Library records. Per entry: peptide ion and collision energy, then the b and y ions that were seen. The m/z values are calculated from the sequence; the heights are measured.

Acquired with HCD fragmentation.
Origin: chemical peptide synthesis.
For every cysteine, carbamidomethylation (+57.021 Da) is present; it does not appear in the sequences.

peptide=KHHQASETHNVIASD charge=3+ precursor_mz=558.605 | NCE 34
BEGIN PEAKS
134.045   428 (y(1))
221.077   617 (y(2))
266.161   118 (b(2))
292.114   95 (y(3))
345.178   45 (b(6)²⁺)
403.220   63 (b(3))
493.233   70 (y(9)²⁺)
528.752   162 (b(9)²⁺)
585.774   999 (b(10)²⁺)
635.308   750 (b(11)²⁺)
636.297   102 (y(12)²⁺)
691.850   189 (b(12)²⁺)
727.368   183 (b(13)²⁺)
END PEAKS

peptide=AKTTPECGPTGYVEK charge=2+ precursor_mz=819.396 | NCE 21
BEGIN PEAKS
147.113   145 (y(1))
200.139   321 (b(2))
276.155   187 (y(2))
301.187   145 (b(3))
402.235   592 (b(4))
618.782   212 (y(11)²⁺)
628.330   165 (b(6))
788.361   156 (b(7))
793.409   109 (y(7))
850.430   120 (y(8))
1010.461   105 (y(9))
1236.557   999 (y(11))
1337.604   177 (y(12))
1362.636   179 (b(13))
1438.652   301 (y(13))
END PEAKS

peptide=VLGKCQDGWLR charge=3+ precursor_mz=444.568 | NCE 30
BEGIN PEAKS
175.119   176 (y(1))
213.160   127 (b(2))
288.203   106 (y(2))
467.714   96 (y(7)²⁺)
474.282   74 (y(3))
531.304   406 (y(4))
531.761   271 (y(8)²⁺)
560.272   999 (y(9)²⁺)
616.814   568 (y(10)²⁺)
646.331   342 (y(5))
774.389   364 (y(6))
934.420   940 (y(7))
1119.536   24 (y(9))
END PEAKS

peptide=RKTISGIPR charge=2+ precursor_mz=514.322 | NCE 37
BEGIN PEAKS
175.119   999 (y(1))
272.172   162 (y(2))
529.309   74 (y(5))
642.393   165 (y(6))
643.389   205 (b(6))
743.441   441 (y(7))
756.473   373 (b(7))
853.525   91 (b(8))
871.536   499 (y(8))
END PEAKS

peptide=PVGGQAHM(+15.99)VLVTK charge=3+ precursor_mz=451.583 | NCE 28
BEGIN PEAKS
147.113   145 (y(1))
197.128   176 (b(2))
248.160   216 (y(2))
254.150   16 (b(3))
311.171   13 (b(4))
324.167   73 (b(7)²⁺)
347.229   63 (y(3))
397.684   78 (b(8)²⁺)
422.241   29 (y(7)²⁺)
439.230   14 (b(5))
447.219   171 (b(9)²⁺)
457.760   40 (y(8)²⁺)
460.313   43 (y(4))
503.761   131 (b(10)²⁺)
510.267   20 (b(6))
521.789   18 (y(9)²⁺)
550.300   49 (y(10)²⁺)
553.295   47 (b(11)²⁺)
559.381   39 (y(5))
578.811   999 (y(11)²⁺)
603.819   16 (b(12)²⁺)
628.345   444 (y(12)²⁺)
647.326   12 (b(7))
706.417   65 (y(6))
843.476   41 (y(7))
893.430   8 (b(9))
914.513   18 (y(8))
END PEAKS

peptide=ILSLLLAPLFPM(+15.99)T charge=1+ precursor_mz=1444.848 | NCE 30
BEGIN PEAKS
227.175   59 (b(2))
267.101   49 (y(2))
314.207   102 (b(3))
364.154   999 (y(3))
427.292   192 (b(4))
511.222   208 (y(4))
540.376   130 (b(5))
653.460   29 (b(6))
721.359   383 (y(6))
724.497   39 (b(7))
792.396   61 (y(7))
END PEAKS

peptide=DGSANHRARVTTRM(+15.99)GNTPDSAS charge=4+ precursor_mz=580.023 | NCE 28
BEGIN PEAKS
106.050   307 (y(1))
173.056   14 (b(2))
177.087   78 (y(2))
264.119   10 (y(3))
476.199   10 (y(5))
527.255   23 (y(15)³⁺)
580.948   19 (b(16)³⁺)
614.631   146 (b(17)³⁺)
646.982   18 (b(18)³⁺)
685.324   410 (b(19)³⁺)
686.668   26 (y(19)³⁺)
714.335   792 (b(20)³⁺)
715.679   60 (y(20)³⁺)
734.686   29 (y(21)³⁺)
738.014   999 (b(21)³⁺)
END PEAKS

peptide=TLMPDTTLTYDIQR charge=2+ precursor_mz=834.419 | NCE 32
BEGIN PEAKS
175.119   58 (y(1))
215.139   659 (b(2))
303.178   34 (y(2))
346.180   20 (b(3))
416.262   184 (y(3))
443.232   7 (b(4))
531.289   76 (y(4))
659.307   12 (b(6))
661.833   207 (y(11)²⁺)
694.352   169 (y(5))
727.353   86 (y(12)²⁺)
760.355   7 (b(7))
795.400   441 (y(6))
908.484   278 (y(7))
1009.531   238 (y(8))
1110.579   306 (y(9))
1225.606   188 (y(10))
1322.659   999 (y(11))
1453.699   97 (y(12))
END PEAKS

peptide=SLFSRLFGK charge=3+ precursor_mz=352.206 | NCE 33
BEGIN PEAKS
147.113   423 (y(1))
201.123   216 (b(2))
204.134   715 (y(2))
351.203   209 (y(3))
354.214   203 (y(6)²⁺)
427.748   743 (y(7)²⁺)
464.287   92 (y(4))
620.388   138 (y(5))
707.420   999 (y(6))
854.488   190 (y(7))
END PEAKS

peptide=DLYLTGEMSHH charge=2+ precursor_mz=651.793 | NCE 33
BEGIN PEAKS
156.077   999 (y(1))
229.118   797 (b(2))
293.136   188 (y(2))
349.140   15 (y(6)²⁺)
380.168   181 (y(3))
392.182   728 (b(3))
399.664   86 (y(7)²⁺)
456.206   91 (y(8)²⁺)
505.266   50 (b(4))
511.208   165 (y(4))
537.737   52 (y(9)²⁺)
594.279   10 (y(10)²⁺)
606.313   48 (b(5))
640.251   71 (y(5))
697.272   543 (y(6))
798.320   966 (y(7))
911.404   410 (y(8))
1074.467   144 (y(9))
END PEAKS

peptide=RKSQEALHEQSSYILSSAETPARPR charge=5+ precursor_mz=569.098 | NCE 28
BEGIN PEAKS
175.119   7 (y(1))
272.172   13 (y(2))
298.685   8 (y(5)²⁺)
328.846   6 (y(9)³⁺)
349.209   45 (y(6)²⁺)
357.856   13 (y(10)³⁺)
360.525   5 (b(9)³⁺)
395.551   28 (y(11)³⁺)
403.211   23 (b(10)³⁺)
413.730   37 (y(7)²⁺)
432.221   15 (b(11)³⁺)
433.246   4 (y(12)³⁺)
449.249   107 (y(8)²⁺)
461.232   35 (b(12)³⁺)
475.762   18 (b(8)²⁺)
492.765   303 (y(9)²⁺)
515.587   17 (b(13)³⁺)
536.281   999 (y(10)²⁺)
540.283   22 (b(9)²⁺)
553.281   17 (b(14)³⁺)
590.976   8 (b(15)³⁺)
592.823   686 (y(11)²⁺)
596.363   12 (y(5))
604.313   28 (b(10)²⁺)
619.987   11 (b(16)³⁺)
629.337   8 (b(5))
647.829   29 (b(11)²⁺)
649.365   118 (y(12)²⁺)
691.345   158 (b(12)²⁺)
700.374   8 (b(6))
730.896   25 (y(13)²⁺)
772.876   415 (b(13)²⁺)
813.458   8 (b(7))
817.928   13 (y(15)²⁺)
829.418   284 (b(14)²⁺)
885.960   23 (b(15)²⁺)
950.517   5 (b(8))
END PEAKS

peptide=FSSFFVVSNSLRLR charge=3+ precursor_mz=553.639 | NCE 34
BEGIN PEAKS
175.119   377 (y(1))
235.108   232 (b(2))
288.203   99 (y(2))
322.140   32 (b(3))
423.251   84 (y(7)²⁺)
472.785   203 (y(8)²⁺)
522.320   579 (y(9)²⁺)
595.854   699 (y(10)²⁺)
669.388   379 (y(11)²⁺)
712.904   999 (y(12)²⁺)
756.420   709 (y(13)²⁺)
845.495   66 (y(7))
944.564   35 (y(8))
END PEAKS